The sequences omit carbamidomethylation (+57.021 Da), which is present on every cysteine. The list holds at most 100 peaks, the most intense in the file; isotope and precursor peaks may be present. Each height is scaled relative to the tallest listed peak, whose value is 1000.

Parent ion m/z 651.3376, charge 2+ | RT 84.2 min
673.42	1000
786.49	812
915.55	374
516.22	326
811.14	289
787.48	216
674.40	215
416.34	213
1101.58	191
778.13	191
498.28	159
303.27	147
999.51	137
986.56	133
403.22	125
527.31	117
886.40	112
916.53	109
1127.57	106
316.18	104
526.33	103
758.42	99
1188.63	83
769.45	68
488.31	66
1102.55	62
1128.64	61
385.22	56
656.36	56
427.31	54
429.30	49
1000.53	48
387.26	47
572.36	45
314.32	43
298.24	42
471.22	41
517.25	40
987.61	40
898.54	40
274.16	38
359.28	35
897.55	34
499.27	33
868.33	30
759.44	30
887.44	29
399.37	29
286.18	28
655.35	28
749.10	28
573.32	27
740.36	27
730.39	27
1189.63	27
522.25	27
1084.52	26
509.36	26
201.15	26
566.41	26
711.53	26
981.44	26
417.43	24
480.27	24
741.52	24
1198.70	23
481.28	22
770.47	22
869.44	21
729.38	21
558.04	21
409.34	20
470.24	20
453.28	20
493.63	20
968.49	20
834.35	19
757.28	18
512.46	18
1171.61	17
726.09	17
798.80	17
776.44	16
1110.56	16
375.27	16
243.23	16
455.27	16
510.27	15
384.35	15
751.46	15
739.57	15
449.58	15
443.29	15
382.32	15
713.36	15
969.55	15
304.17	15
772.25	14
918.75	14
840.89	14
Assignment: ISDAEIEQLQR (near certain, 99%)
Modifications: none
Chemical formula: C54H92N16O21
Theoretical neutral mass: 1300.6623 Da
Bonds covered: 10 of 10
Residues whose order the peaks leave open: none
Ion assignments: 303.27 = y2 +QR, 416.34 = y3 +L, 673.42 = y5 +EQ, 786.49 = y6 +I, 915.55 = y7 +E, 986.56 = y8 +A, 1101.58 = y9 +D, 1188.63 = y10 +S, 201.15 = b2 +IS, 316.18 = b3 +D, 387.26 = b4 +A, 516.22 = b5 +E, 758.42 = b7 +IE, 886.40 = b8 +Q, 999.51 = b9 +L, 1127.57 = b10 +Q, 286.18 = y2-NH3, 399.37 = y3-NH3, 526.33 = y4-H2O, 527.31 = y4-NH3, 655.35 = y5-H2O, 656.36 = y5-NH3, 769.45 = y6-NH3, 897.55 = y7-H2O, 898.54 = y7-NH3, 1084.52 = y9-NH3, 298.24 = b3-H2O, 498.28 = b5-H2O, 740.36 = b7-H2O, 981.44 = b9-H2O, 359.28 = a4, 488.31 = a5, 730.39 = a7, 417.43 = y3 M+1, 499.27 = b5-H2O M+1, 517.25 = b5 M+1, 674.40 = y5 M+1, 759.44 = b7 M+1, 770.47 = y6-NH3 M+1, 787.48 = y6 M+1, 887.44 = b8 M+1, 916.53 = y7 M+1, 987.61 = y8 M+1, 1000.53 = b9 M+1, 1102.55 = y9 M+1, 1128.64 = b10 M+1, 1189.63 = y10 M+1

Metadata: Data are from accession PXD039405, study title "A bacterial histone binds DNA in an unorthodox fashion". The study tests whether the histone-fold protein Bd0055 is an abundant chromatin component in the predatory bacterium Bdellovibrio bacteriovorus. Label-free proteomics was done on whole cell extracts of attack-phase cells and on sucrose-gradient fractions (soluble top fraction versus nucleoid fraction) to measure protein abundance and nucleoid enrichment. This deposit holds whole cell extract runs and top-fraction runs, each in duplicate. Conditions of this sample: organism: Bdellovibrio bacteriovorus; material: cells; extract: sucrose gradient top fraction (soluble cytosolic proteins); method: LTQ Orbitrap Velos, CID, 120 min stepped gradient. The digest was prepared with trypsin. Fragmentation method: CID. Expect fragment mass errors of up to 0.5 m/z.